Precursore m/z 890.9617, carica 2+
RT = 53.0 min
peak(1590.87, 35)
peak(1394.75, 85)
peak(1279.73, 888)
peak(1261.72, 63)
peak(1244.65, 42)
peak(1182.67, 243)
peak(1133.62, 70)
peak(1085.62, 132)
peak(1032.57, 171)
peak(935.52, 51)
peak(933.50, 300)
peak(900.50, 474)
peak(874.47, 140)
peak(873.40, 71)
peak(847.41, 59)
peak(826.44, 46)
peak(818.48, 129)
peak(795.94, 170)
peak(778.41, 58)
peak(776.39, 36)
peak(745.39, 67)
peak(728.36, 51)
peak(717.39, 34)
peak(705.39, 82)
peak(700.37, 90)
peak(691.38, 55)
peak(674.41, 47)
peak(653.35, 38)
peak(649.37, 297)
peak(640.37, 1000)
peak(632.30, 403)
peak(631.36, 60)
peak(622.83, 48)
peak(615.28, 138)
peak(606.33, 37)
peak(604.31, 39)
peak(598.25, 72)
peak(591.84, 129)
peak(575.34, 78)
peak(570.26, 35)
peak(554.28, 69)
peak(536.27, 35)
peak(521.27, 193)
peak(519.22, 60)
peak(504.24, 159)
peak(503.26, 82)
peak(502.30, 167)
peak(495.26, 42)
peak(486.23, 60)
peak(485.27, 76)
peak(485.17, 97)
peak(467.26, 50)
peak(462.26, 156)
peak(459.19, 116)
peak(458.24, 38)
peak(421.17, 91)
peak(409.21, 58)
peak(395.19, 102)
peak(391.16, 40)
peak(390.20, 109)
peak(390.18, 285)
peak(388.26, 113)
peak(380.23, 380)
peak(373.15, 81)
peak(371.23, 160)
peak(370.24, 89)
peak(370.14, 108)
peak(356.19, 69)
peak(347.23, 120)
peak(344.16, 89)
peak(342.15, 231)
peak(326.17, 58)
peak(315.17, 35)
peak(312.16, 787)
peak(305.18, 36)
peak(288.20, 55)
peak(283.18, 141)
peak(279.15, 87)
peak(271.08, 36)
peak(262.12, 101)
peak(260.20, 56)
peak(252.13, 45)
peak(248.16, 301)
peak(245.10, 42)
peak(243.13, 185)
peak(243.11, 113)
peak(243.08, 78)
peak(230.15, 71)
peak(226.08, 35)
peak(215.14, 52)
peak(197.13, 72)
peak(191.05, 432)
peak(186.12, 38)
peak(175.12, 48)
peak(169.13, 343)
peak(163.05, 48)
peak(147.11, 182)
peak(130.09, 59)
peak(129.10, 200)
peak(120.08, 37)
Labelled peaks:
147.11 → y1+ +K
248.16 → y2+ +T
347.23 → y3+ +V
462.26 → y4+ +D
575.34 → y5+ +I
674.41 → y6+ +V
900.50 → y8+ +PE
1085.62 → y10+ +GK
1182.67 → y11+ +P
591.84 → y11++
1279.73 → y12+ +P
640.37 → y12++
1394.75 → y13+ +D
1590.87 → y15+ +PV
795.94 → y15++
191.05 → b1+ +(+43.01)-M(+15.99)
129.10 → y1-H2O+
130.09 → y1-NH3+
230.15 → y2-H2O+
1261.72 → y12-H2O+
631.36 → y12-H2O++
632.30 → b6-CH4SO+
163.05 → a1+
252.13 → int PPG
283.18 → int PGK
312.16 → int PVD
326.17 → int PEV
380.23 → int PPGK
409.21 → int PVDP
554.28 → int PEVID
606.33 → int PPGKPE
653.35 → int PEVIDV
Match: (+43.01)-M(+15.99)PVDPPGKPEVIDVTK [99%]
Elemental formula: C78H129N19O26S
Explained intensity: 52%
Species: Homo sapiens
Measured neutral mass: 1779.909 Da

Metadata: Organism(s): Homo sapiens. Sample conditions: clinical group: histologically normal; time: fetal; material: heart; extract: basic reversed-phase peptide fractionation; method: basic reversed-phase fractionation, LTQ Orbitrap Elite; fraction: 16. enzyme=trypsin. Which fragmentation method? HCD.